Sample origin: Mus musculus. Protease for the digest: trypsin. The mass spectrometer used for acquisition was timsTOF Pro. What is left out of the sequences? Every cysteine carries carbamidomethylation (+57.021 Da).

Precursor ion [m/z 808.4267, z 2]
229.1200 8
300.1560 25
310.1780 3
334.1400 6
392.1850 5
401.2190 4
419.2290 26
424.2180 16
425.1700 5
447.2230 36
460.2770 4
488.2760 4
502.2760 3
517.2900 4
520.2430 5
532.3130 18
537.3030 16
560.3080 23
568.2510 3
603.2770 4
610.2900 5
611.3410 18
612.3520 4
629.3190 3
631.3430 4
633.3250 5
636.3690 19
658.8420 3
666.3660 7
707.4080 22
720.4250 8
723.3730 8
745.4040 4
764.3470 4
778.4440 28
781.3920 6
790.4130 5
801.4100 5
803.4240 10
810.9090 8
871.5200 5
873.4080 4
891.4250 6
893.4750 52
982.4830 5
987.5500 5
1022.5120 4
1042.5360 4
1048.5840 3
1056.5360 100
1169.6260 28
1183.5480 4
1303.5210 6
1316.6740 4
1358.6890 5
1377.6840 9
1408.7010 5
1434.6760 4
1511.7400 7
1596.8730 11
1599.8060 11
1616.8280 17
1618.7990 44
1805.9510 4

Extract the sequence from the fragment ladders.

The uncharged mass of the precursor at m/z 808.4267 (2+) is 1614.839 Da.

y series, read from the C-terminus, starting from water plus a proton (19.018):
y2 310.1780: +291.1602 = a gap that may be K + Y (this step gives no order)
y3 424.2180: +114.0400 = N
y4 537.3030: +113.0850 = L/I
y5 636.3690: +99.0660 = V
y6 707.4080: +71.0390 = A
y7 778.4440: +71.0360 = A
y8 893.4750: +115.0310 = D
y9 1056.5360: +163.0610 = Y
y10 1169.6260: +113.0900 = L/I
Intact peptide (MH+) less the final y ion: 446.22 = a stretch that the mass alone does not identify

Start at 1.007 (a proton) and follow the b series from the N-terminus:
b2 229.1200: +228.1127 = a gap that may be D + L/I, or E + V, or M + P (this step gives no order)
b3 300.1560: +71.0360 = A
b4 447.2230: +147.0670 = F
b5 560.3080: +113.0850 = L/I
b6 723.3730: +163.0650 = Y

Putting the steps together: <gap 228.1127>AFLYDAAVLN<gap 291.1602>. This is not a full sequence. Read L as L or I.

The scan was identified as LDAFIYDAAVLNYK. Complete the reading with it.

Gap 228.1127 -> LD (228.111)
Gap 291.1602 -> YK (291.158)
The whole peptide comes to 1614.829 Da, against 1614.839 measured.

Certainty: near certain
Marked peaks:
* 1056.54 = y_9
* 893.48 = y_8
* 447.22 = b_4
* 1169.63 = y_10
* 778.44 = y_7
* 419.23 = a_4
* 300.16 = b_3
* 560.31 = b_5
* 707.41 = y_6
* 636.37 = y_5
* 532.31 = a_5
* 537.30 = y_4
* 424.22 = y_3
* 229.12 = b_2
* 723.37 = b_6
* 891.43 = b_8-H2O
* 334.14 = internal DAF
* 1316.67 = y_11
* 658.84 = y_11²⁺
* 310.18 = y_2